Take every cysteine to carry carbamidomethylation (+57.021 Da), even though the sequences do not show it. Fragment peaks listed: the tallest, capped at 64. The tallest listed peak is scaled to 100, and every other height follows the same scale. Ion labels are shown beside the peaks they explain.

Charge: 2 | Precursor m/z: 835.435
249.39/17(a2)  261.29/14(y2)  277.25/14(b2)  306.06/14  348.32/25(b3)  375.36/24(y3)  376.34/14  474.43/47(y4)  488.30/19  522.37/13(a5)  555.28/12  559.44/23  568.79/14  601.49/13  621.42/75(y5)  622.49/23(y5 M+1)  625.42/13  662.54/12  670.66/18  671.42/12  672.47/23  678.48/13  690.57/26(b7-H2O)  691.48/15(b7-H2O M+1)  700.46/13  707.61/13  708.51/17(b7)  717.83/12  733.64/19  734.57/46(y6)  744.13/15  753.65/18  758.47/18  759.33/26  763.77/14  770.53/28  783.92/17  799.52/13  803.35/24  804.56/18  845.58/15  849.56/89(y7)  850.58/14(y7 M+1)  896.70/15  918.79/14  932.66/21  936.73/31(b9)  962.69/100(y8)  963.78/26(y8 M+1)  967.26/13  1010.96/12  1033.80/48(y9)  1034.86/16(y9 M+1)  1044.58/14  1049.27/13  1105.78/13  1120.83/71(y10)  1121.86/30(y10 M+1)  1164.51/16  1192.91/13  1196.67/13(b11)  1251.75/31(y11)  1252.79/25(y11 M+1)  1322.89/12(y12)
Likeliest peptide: LYAAMSAIDIFVNNK [0.99]
Modifications: none
Calculated monoisotopic mass: 1668.8545 Da
Intensity explained: 59%
Bond coverage: 12 of 14
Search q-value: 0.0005
Protein: Ornithine carbamoyltransferase (ARG3, P05150)
Residues: 317-331
Protein's organism: Saccharomyces cerevisiae
Stretches of unproven order: L1-Y2, N14-K15

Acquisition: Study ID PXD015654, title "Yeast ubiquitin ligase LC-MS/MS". Species of origin: Saccharomyces cerevisiae. The study screens for substrates of the yeast ubiquitin ligase Hrt3 (F-box subunit of the SCF complex) by combining SILAC quantitative proteomics with Hrt3 overexpression and knockout. Light- and heavy-labelled cultures are mixed, and ubiquitin conjugates or total lysates are separated by SDS-PAGE into gel slices for LC-MS/MS. Sample details: material: cells; medium: synthetic complete medium (SILAC light/heavy); time: early logarithmic phase. The proteins had been digested by trypsin. Acquired on LTQ Orbitrap Velos with CID. Fragments were measured at unit resolution, so match them within 0.5 m/z.